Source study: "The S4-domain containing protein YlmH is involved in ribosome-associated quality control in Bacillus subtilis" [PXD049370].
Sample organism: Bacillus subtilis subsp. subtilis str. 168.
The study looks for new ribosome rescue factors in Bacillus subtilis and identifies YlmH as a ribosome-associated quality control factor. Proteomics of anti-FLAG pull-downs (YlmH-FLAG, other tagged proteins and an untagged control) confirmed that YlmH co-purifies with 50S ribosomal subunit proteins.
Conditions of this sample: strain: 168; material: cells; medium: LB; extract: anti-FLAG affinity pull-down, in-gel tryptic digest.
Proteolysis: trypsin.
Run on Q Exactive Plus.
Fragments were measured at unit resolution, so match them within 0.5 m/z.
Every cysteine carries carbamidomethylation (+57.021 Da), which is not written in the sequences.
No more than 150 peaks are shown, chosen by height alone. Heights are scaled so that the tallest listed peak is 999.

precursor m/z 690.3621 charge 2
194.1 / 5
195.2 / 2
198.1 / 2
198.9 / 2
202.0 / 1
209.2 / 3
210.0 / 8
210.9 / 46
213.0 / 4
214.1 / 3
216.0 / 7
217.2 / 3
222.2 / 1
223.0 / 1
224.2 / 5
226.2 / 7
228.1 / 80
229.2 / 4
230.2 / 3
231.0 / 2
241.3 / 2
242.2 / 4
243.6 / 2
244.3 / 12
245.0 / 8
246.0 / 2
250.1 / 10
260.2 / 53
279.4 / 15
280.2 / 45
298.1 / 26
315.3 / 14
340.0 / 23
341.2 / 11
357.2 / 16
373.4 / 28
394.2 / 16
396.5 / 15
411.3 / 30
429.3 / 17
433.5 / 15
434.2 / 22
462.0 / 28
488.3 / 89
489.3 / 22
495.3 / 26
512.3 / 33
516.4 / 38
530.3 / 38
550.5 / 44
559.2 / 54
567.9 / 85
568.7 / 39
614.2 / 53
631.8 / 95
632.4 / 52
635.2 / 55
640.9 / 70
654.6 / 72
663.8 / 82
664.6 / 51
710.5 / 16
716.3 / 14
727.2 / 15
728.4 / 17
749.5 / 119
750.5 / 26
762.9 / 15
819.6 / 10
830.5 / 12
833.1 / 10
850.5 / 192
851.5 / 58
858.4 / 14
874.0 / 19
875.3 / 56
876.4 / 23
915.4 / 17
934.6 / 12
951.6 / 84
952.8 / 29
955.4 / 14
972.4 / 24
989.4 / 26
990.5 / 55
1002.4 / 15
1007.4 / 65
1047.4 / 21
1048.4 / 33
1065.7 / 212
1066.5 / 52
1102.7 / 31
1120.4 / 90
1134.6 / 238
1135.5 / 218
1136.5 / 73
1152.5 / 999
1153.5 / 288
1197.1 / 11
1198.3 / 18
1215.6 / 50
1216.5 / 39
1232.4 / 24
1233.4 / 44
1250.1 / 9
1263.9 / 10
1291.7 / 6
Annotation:
b2 228.1
y2 260.2
b3-NH3 298.1
y3 373.4
b4-H2O 411.3
y4 488.3
y4 13C 489.3
b5-H2O 512.3
b5 530.3
y10-H2O++ 567.9
b6-NH3 614.2
y11-H2O++ 631.8
y5 635.2
y11++ 640.9
y6 749.5
y6 13C 750.5
y7 850.5
y7 13C 851.5
b8-NH3 875.3
b8-NH3 13C 876.4
y8 951.6
b9-H2O 989.4
b9-NH3 990.5
b9 1007.4
y9-H2O 1047.4
y9 1065.7
y9 13C 1066.5
b10-H2O 1102.7
b10 1120.4
y10-H2O 1134.6
y10 1152.5
y10 13C 1153.5
b11-H2O 1215.6
b11 1233.4
Rank 1: VQSNTTNFDILK [99%]
Precursor mass error: +0.3 ppm | Matched intensity: 69% | Bond coverage: 11 of 11 | Taxon: Bacillus subtilis | Precursor neutral mass: 1378.710 Da | Specificity: one end was not made by the enzyme